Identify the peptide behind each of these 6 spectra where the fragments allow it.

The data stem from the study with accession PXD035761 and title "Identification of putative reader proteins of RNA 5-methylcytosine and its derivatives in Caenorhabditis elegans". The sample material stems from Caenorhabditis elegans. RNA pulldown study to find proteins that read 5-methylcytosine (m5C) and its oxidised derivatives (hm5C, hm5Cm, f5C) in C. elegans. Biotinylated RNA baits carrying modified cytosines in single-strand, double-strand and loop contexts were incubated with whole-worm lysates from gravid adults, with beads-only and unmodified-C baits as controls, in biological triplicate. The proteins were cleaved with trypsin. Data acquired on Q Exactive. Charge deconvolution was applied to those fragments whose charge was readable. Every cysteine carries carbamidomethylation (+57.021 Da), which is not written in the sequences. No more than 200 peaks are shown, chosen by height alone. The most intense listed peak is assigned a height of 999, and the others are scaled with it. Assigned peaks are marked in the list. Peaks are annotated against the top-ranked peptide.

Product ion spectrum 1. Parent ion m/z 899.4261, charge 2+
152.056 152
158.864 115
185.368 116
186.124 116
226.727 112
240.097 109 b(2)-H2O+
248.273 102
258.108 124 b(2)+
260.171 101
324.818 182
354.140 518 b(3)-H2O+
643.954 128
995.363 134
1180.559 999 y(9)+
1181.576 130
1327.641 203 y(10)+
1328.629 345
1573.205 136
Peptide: EQNVFPLEQFDEFR - about even, 60%

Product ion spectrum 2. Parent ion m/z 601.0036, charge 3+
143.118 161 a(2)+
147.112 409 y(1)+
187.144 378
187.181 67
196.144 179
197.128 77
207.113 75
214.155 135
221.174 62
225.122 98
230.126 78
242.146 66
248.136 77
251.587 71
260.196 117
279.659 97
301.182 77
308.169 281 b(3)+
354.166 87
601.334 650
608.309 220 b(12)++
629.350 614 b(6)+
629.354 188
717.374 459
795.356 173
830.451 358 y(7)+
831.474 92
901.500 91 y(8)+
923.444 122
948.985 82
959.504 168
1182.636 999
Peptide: AVHIAHVATADEINLVK - highly likely, 90%
Mass error: -0.2 ppm; Order not fixed by the main ion series: A1-H3, I4-H6, V7-T9, D11-E12, I13-V16

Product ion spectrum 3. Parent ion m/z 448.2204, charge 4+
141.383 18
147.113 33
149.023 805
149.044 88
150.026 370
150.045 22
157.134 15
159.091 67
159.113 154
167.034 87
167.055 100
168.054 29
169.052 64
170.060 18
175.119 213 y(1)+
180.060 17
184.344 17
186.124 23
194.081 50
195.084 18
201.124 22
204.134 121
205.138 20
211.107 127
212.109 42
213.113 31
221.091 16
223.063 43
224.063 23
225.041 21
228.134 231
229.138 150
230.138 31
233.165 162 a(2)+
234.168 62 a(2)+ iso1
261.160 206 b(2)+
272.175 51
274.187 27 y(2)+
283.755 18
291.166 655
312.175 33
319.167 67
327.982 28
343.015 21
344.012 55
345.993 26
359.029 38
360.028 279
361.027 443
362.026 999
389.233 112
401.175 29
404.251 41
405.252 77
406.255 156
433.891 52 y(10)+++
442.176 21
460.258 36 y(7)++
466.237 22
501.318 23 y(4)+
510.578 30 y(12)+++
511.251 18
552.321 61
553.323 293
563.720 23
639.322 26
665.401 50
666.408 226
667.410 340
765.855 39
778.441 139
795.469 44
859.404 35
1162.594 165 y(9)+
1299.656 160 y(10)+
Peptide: FIDDHNERFDNIVR - highly likely, 90%
Mass error: -1.0 ppm; Order not fixed by the main ion series: F1-I2, N6-E7, R8-D10, N11-I12

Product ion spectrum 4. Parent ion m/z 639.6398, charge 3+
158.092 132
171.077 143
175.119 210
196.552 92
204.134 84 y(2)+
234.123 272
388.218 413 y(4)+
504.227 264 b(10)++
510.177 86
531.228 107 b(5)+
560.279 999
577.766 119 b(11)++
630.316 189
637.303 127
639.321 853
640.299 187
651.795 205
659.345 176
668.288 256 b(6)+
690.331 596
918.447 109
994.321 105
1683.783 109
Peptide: (pyro)-QGPHQHPGANFFVEPSGK - highly likely, 90%
Mass error: +0.5 ppm; Order not fixed by the main ion series: Q1-Q5, P7-N10, F12-E14, P15-S16, G17-K18

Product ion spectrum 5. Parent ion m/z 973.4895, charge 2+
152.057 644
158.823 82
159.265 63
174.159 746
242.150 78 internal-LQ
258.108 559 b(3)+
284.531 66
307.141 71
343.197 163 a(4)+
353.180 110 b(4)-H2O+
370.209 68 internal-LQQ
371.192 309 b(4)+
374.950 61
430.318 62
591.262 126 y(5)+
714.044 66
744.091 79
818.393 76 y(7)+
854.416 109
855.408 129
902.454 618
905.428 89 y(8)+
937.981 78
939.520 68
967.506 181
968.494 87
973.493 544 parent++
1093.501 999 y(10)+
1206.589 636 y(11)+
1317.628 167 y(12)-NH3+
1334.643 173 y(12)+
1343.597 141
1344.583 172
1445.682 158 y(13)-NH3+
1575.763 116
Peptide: GAEILQQLSTSNIEDAEK - highly likely, 90%
Mass error: +0.2 ppm; Order not fixed by the main ion series: G1-E3, L5-Q6, S9-T10, N12-I13, E14-K18

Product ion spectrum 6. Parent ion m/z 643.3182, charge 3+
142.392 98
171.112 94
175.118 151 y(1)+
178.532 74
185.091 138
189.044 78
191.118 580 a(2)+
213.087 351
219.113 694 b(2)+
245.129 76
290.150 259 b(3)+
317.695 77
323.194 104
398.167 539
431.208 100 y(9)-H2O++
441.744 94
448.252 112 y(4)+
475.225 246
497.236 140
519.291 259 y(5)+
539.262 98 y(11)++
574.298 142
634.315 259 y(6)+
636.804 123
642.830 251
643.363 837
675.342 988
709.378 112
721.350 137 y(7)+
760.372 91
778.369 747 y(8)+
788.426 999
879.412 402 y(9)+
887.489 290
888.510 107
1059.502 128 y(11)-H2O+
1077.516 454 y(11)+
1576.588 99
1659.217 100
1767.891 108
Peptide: FAAFALTEPTTGSDASSVR - almost certain, 99%
Mass error: +0.2 ppm; Order not fixed by the main ion series: F1-A2, F4-E8, P9-T10, S16-V18